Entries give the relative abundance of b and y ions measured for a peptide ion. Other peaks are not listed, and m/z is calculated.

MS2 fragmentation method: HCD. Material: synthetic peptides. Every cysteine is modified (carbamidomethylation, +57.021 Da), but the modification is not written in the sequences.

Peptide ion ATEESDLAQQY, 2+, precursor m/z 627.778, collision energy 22
• Peak: 173.092 / 20 (b_2)
• Peak: 182.081 / 92 (y_1)
• Peak: 302.135 / 9 (b_3)
• Peak: 310.140 / 100 (y_2)
• Peak: 431.177 / 25 (b_4)
• Peak: 438.198 / 38 (y_3)
• Peak: 509.235 / 35 (y_4)
• Peak: 518.209 / 14 (b_5)
• Peak: 622.320 / 11 (y_5)
• Peak: 633.236 / 32 (b_6)
• Peak: 737.346 / 7 (y_6)
• Peak: 746.320 / 66 (b_7)
• Peak: 817.357 / 58 (b_8)
• Peak: 824.378 / 10 (y_7)
• Peak: 945.416 / 43 (b_9)
• Peak: 953.421 / 6 (y_8)
• Peak: 1073.475 / 30 (b_10)
• Peak: 1082.464 / 4 (y_9)

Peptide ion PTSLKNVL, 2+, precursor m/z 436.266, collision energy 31
• Peak: 132.102 / 100 (y_1)
• Peak: 199.108 / 51 (b_2)
• Peak: 231.170 / 15 (y_2)
• Peak: 286.140 / 17 (b_3)
• Peak: 321.184 / 20 (b_6²⁺)
• Peak: 370.719 / 29 (b_7²⁺)
• Peak: 399.224 / 20 (b_4)
• Peak: 473.308 / 34 (y_4)
• Peak: 527.319 / 37 (b_5)
• Peak: 586.392 / 10 (y_5)
• Peak: 641.362 / 27 (b_6)
• Peak: 673.424 / 31 (y_6)
• Peak: 740.430 / 25 (b_7)
• Peak: 774.472 / 42 (y_7)

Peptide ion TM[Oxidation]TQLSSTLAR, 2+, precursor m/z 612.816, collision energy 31
• Peak: 175.119 / 7 (y_1)
• Peak: 246.156 / 5 (y_2)
• Peak: 249.090 / 49 (b_2)
• Peak: 350.138 / 10 (b_3)
• Peak: 359.240 / 4 (y_3)
• Peak: 460.288 / 6 (y_4)
• Peak: 478.197 / 7 (b_4)
• Peak: 547.320 / 18 (y_5)
• Peak: 591.281 / 3 (b_5)
• Peak: 634.352 / 69 (y_6)
• Peak: 747.436 / 62 (y_7)
• Peak: 875.495 / 34 (y_8)
• Peak: 976.542 / 100 (y_9)

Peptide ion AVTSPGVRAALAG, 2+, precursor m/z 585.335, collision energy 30
• Peak: 147.076 / 13 (y_2)
• Peak: 171.113 / 35 (b_2)
• Peak: 260.160 / 3 (y_3)
• Peak: 272.160 / 13 (b_3)
• Peak: 331.198 / 1 (y_4)
• Peak: 359.193 / 4 (b_4)
• Peak: 406.243 / 53 (y_9²⁺)
• Peak: 449.759 / 5 (y_10²⁺)
• Peak: 455.759 / 2 (b_10²⁺)
• Peak: 512.301 / 2 (b_11²⁺)
• Peak: 558.336 / 4 (y_6)
• Peak: 657.404 / 2 (y_7)
• Peak: 714.426 / 9 (y_8)
• Peak: 811.478 / 100 (y_9)
• Peak: 839.473 / 1 (b_9)
• Peak: 898.510 / 27 (y_10)
• Peak: 910.510 / 9 (b_10)
• Peak: 999.558 / 43 (y_11)
• Peak: 1023.595 / 9 (b_11)

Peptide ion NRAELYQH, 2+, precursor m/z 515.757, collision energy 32
• Peak: 156.077 / 100 (y_1)
• Peak: 271.151 / 4 (b_2)
• Peak: 284.135 / 5 (y_2)
• Peak: 447.199 / 4 (y_3)
• Peak: 471.231 / 15 (b_4)
• Peak: 584.315 / 33 (b_5)
• Peak: 747.378 / 41 (b_6)
• Peak: 875.437 / 59 (b_7)

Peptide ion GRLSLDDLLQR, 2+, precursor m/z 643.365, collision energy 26
• Peak: 175.119 / 23 (y_1)
• Peak: 214.130 / 11 (b_2)
• Peak: 303.178 / 3 (y_2)
• Peak: 527.330 / 4 (b_5)
• Peak: 529.346 / 100 (y_4)
• Peak: 556.309 / 3 (b_10²⁺)
• Peak: 642.357 / 68 (b_6)
• Peak: 644.373 / 85 (y_5)
• Peak: 757.384 / 94 (b_7)
• Peak: 759.400 / 12 (y_6)
• Peak: 870.468 / 14 (b_8)
• Peak: 959.516 / 16 (y_8)
• Peak: 983.552 / 17 (b_9)
• Peak: 1072.600 / 20 (y_9)
• Peak: 1111.611 / 22 (b_10)

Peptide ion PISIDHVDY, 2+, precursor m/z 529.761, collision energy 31
• Peak: 182.081 / 23 (y_1)
• Peak: 211.144 / 57 (b_2)
• Peak: 297.108 / 22 (y_2)
• Peak: 298.176 / 13 (b_3)
• Peak: 332.177 / 63 (b_6²⁺)
• Peak: 381.711 / 14 (b_7²⁺)
• Peak: 396.177 / 3 (y_3)
• Peak: 411.260 / 1 (b_4)
• Peak: 439.224 / 47 (b_8²⁺)
• Peak: 526.287 / 15 (b_5)
• Peak: 533.235 / 16 (y_4)
• Peak: 648.262 / 14 (y_5)
• Peak: 663.346 / 31 (b_6)
• Peak: 761.346 / 6 (y_6)
• Peak: 762.414 / 6 (b_7)
• Peak: 848.378 / 100 (y_7)
• Peak: 877.441 / 5 (b_8)
• Peak: 961.463 / 27 (y_8)

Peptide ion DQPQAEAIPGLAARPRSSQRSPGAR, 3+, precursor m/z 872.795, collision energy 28
• Peak: 175.119 / 29 (y_1)
• Peak: 244.093 / 29 (b_2)
• Peak: 758.399 / 14 (b_15²⁺)
• Peak: 858.454 / 29 (y_8)
• Peak: 882.490 / 100 (y_17²⁺)
• Peak: 974.551 / 29 (y_19²⁺)
• Peak: 1039.072 / 29 (y_20²⁺)
• Peak: 1074.591 / 29 (y_21²⁺)
• Peak: 1187.146 / 43 (y_23²⁺)